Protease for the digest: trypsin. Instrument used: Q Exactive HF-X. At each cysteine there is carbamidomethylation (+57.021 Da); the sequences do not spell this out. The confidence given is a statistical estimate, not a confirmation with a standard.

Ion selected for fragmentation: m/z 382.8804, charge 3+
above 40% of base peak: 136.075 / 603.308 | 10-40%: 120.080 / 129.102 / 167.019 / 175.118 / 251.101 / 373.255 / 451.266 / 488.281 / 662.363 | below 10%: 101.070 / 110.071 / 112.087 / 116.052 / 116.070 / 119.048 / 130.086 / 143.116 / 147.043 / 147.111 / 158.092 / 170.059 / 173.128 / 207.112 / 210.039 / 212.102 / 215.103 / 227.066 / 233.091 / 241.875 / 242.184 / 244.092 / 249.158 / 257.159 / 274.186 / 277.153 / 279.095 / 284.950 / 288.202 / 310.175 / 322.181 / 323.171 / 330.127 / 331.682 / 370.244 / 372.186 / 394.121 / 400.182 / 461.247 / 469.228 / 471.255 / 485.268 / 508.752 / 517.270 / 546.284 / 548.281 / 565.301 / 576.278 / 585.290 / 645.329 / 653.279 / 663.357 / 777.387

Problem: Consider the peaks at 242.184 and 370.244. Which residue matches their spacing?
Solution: They sit 128.060 apart, and that matches glutamine (Q) (residue mass 128.059).

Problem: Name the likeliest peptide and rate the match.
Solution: IKQDPNYLR 99%

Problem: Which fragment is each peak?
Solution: Q immonium 101.07, R-17 immonium 112.09, Y immonium 136.08, y1-17 158.09, y1 175.12, int. PN 212.10, b2 242.18, int. QD 244.09, int. YL-28 249.16, int. KQ 257.16, int. YL 277.15, y2 288.20, y5-17^2+ 323.17, y5^2+ 331.68, b3 370.24, int. KQD 372.19, y3 451.27, b4 485.27, y8-17^2+ 508.75, y8^2+ 517.27, y4-17 548.28, y4 565.30, y5-17 645.33, y5 662.36, y6 777.39

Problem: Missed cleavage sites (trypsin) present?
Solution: Yes, 1: after K2.

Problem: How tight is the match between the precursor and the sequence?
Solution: Referenced to the computed m/z of 382.8804, the error is +0.1 ppm.

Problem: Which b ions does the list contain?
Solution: b2, b3 and b4.